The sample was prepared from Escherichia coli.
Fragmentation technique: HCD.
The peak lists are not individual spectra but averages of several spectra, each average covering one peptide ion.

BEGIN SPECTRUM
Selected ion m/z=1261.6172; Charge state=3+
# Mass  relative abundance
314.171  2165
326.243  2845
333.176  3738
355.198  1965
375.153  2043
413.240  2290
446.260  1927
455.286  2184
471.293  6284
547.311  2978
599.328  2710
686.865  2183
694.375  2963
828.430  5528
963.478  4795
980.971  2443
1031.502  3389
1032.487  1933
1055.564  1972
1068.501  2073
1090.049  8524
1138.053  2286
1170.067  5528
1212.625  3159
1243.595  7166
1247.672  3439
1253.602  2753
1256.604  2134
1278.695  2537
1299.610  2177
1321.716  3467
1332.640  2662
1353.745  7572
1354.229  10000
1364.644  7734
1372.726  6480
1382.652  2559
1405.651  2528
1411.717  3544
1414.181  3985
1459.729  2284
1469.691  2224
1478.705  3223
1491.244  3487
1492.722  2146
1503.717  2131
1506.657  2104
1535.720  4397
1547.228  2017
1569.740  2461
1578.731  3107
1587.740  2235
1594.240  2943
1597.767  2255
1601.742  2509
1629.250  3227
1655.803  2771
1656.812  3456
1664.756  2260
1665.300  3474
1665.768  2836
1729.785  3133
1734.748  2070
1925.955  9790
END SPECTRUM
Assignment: VLIEATSNQVNQFGGYTGM[Oxidation]TPADFREFVFTIADK
Confidence in the match: 99%
Modified residues: oxidation on M19; Calculated monoisotopic mass: 3781.8298 Da; Taxon: Escherichia coli
Assignments: y3 +ADK at 333.176; y4 +I at 446.260; y5 +T at 547.311; y6 +F at 694.375; y11 at 1372.726; y11(2+) at 686.865; y14 +PAD at 1655.803; y17(2+) +GM[Oxidation]T at 980.971; y18(2+) +T at 1031.502; y21(2+) +GGY at 1170.067; y22(2+) +F at 1243.595; y24(2+) +NQ at 1364.644; y25(2+) +V at 1414.181; y28(2+) +SNQ at 1578.731; y29(2+) +T at 1629.250; y30(2+) +A at 1664.756; b3 +VLI at 326.243; b4 +E at 455.286; b8 at 828.430; b10 +QV at 1055.564; y21-CH4SO(2+) at 1138.053; y24-CH4SO(2+) at 1332.640; y25-NH3(2+) at 1405.651; y28-H2O(2+) at 1569.740; internal IEA at 314.171; y14 iso1 at 1656.812